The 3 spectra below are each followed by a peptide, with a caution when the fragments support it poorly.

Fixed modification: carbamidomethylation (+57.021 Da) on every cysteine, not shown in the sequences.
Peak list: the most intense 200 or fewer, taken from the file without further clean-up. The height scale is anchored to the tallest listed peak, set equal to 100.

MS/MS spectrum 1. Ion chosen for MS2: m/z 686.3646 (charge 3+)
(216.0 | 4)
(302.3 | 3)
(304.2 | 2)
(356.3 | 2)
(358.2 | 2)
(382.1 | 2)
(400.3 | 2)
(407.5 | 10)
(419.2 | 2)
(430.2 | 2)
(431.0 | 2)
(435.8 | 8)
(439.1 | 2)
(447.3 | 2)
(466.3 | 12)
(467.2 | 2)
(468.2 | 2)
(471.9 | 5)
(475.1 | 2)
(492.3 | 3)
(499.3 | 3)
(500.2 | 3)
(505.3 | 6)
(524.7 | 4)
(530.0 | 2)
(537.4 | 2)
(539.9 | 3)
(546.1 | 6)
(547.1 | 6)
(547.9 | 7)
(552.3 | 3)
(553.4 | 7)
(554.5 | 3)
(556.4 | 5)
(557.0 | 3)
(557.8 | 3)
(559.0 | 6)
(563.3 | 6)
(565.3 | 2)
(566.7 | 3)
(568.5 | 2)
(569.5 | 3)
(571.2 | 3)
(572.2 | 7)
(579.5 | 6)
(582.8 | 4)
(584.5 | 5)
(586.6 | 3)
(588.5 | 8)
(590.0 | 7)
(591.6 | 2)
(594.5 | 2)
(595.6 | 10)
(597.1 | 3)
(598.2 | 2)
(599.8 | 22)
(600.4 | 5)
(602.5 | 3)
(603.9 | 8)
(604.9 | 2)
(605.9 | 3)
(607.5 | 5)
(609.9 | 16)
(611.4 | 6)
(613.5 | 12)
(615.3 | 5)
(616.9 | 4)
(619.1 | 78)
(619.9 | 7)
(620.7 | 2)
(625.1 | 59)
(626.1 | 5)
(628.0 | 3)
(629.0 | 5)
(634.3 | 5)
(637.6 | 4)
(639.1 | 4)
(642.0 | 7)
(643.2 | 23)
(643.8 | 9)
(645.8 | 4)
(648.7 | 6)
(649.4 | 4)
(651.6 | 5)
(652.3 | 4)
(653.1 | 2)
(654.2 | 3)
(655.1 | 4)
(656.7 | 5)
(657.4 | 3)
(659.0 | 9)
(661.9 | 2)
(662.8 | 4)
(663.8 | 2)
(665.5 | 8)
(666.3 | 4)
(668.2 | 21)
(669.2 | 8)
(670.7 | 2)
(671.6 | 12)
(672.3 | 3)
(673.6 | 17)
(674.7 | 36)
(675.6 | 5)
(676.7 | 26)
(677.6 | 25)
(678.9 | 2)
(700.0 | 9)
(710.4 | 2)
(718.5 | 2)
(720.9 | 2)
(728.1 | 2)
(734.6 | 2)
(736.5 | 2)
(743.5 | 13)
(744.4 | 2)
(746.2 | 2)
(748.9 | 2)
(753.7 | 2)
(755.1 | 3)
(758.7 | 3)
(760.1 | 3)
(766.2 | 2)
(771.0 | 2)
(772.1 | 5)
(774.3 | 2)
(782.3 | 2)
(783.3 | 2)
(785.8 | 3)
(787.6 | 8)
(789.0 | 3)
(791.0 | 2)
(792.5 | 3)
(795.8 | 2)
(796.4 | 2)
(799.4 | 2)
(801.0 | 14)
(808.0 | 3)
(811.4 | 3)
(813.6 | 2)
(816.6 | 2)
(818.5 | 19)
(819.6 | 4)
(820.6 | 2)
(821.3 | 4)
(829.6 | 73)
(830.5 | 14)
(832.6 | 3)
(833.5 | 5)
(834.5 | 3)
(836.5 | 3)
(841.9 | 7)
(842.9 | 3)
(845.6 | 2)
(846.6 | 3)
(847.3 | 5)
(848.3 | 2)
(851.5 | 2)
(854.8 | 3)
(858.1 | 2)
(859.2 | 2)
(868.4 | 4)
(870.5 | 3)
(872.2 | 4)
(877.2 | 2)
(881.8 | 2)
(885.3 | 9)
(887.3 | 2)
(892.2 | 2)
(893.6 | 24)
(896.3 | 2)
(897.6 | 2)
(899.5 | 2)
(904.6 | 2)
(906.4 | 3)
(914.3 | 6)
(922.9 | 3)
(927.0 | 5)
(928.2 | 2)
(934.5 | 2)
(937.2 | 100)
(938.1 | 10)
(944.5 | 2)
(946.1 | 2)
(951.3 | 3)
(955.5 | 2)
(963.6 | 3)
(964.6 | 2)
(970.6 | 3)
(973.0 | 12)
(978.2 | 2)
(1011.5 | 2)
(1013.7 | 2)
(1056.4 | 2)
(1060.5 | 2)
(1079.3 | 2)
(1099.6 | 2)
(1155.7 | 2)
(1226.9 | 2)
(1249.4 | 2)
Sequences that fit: no peptide assigned

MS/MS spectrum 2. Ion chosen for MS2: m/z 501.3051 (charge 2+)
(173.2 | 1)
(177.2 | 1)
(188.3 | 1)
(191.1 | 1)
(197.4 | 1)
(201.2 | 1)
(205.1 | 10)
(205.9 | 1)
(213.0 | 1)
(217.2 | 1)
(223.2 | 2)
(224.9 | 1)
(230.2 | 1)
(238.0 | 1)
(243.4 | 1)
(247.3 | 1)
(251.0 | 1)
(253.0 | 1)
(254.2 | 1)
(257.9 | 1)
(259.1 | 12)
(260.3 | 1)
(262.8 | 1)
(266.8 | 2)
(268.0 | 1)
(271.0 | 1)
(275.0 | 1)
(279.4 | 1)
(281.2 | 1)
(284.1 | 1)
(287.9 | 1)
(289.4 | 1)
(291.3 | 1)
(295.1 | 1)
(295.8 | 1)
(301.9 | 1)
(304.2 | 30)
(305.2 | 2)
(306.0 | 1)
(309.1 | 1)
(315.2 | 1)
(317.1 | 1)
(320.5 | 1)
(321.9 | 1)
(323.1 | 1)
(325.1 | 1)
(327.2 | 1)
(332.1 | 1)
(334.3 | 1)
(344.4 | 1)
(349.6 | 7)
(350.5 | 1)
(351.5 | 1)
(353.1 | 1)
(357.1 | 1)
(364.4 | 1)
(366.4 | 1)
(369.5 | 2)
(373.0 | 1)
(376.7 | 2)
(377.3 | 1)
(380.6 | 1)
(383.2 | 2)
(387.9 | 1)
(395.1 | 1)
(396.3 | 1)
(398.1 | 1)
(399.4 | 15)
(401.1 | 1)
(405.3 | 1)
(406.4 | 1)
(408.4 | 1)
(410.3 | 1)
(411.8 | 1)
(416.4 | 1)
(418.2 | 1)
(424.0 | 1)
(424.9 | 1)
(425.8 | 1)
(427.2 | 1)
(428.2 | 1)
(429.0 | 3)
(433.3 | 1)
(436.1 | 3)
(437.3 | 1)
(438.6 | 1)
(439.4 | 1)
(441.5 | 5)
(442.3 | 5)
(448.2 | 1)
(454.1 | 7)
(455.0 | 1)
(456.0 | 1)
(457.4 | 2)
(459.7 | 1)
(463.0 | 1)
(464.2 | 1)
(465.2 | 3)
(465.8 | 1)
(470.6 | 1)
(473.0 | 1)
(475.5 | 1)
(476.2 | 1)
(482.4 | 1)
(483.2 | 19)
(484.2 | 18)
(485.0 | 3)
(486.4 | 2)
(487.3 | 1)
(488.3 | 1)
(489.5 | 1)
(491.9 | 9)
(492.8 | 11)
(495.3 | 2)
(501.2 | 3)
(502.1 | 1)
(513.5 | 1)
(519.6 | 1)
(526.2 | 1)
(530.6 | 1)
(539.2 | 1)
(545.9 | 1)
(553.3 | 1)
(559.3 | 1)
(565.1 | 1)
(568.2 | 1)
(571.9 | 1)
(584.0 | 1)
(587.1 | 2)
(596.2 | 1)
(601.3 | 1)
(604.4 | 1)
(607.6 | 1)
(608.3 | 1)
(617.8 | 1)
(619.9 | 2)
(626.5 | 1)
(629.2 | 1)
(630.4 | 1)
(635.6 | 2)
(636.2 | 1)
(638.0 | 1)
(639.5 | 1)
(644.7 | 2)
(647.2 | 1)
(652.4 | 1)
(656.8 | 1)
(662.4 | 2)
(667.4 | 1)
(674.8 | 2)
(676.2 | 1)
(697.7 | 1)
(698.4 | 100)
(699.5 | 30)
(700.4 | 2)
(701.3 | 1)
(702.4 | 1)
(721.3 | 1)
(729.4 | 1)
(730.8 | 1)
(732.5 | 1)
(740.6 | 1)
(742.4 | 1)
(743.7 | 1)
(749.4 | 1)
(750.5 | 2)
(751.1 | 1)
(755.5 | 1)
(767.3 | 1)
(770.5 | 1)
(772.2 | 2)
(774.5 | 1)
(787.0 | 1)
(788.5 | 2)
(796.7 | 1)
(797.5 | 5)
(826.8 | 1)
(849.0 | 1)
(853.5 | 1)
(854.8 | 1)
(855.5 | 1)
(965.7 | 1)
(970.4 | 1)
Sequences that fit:
  FGVPVEILK	toss-up, 45%
What each peak is: y6 698.4, y6 2+ 349.6, y7 797.5, y7 2+ 399.4, b2 205.1, b3 304.2, b4-H2O 383.2, y6 iso1 699.5

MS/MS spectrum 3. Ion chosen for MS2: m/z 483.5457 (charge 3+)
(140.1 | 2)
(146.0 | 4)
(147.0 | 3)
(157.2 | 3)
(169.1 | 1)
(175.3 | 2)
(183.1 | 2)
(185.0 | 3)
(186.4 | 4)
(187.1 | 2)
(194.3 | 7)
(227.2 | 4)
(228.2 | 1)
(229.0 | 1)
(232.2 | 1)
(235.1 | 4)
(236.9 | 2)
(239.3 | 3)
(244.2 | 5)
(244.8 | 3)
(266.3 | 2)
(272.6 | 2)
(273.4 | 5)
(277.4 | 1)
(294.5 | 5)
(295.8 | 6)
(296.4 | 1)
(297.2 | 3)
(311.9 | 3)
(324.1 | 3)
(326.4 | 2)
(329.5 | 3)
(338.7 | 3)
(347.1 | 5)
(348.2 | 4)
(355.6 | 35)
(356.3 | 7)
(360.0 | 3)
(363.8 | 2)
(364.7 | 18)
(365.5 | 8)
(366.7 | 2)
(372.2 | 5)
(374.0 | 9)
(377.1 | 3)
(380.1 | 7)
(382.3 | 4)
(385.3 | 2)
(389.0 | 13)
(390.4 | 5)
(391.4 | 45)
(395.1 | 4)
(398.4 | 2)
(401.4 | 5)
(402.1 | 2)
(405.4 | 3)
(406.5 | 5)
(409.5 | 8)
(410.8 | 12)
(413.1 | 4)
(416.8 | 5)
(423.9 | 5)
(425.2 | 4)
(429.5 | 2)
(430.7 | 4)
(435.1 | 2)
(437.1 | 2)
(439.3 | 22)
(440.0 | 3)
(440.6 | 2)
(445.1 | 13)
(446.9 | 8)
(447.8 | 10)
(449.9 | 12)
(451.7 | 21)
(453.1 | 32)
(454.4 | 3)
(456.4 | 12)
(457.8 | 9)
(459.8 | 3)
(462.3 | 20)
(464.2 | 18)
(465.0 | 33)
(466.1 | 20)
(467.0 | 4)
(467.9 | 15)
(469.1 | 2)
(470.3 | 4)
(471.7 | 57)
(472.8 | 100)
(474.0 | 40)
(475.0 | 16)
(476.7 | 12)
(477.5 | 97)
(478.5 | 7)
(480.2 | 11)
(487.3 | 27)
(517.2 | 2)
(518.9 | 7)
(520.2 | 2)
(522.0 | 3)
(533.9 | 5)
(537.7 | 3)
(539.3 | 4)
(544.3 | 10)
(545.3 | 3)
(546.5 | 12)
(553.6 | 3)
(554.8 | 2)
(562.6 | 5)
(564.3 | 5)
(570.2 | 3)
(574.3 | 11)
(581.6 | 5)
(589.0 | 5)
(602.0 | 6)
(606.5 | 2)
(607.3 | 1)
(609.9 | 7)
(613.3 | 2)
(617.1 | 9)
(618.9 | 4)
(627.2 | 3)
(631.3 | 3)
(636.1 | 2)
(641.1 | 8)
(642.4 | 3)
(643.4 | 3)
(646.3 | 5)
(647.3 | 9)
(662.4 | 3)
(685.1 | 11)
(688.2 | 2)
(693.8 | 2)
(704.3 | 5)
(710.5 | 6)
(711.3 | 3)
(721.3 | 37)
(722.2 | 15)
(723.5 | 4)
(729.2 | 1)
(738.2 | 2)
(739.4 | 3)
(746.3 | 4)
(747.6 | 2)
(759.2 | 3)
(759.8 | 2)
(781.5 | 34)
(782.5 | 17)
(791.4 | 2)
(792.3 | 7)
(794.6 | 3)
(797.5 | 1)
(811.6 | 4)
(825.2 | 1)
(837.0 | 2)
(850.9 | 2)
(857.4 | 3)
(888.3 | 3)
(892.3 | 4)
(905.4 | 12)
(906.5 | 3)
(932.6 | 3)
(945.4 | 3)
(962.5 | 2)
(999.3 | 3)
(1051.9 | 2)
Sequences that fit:
  HM(ox)FSSDPSGPTNR	toss-up, 55%
What each peak is: y4 487.3, y5 544.3, y6 631.3, y7 2+ 364.7, b6 721.3, b8 905.4, b8 2+ 453.1, y12-H2O 2+ 647.3, b9-H2O 2+ 472.8, prec-H2O 3+ 477.5, y5 iso1 545.3, b6 iso1 722.2, b8 iso1 906.5

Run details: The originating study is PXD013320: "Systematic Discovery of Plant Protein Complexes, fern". The sample comes from Ceratopteris richardii. Proteins were digested with trypsin. Measured on Orbitrap Fusion. Low-resolution MS/MS; allow 0.5 m/z on fragment masses.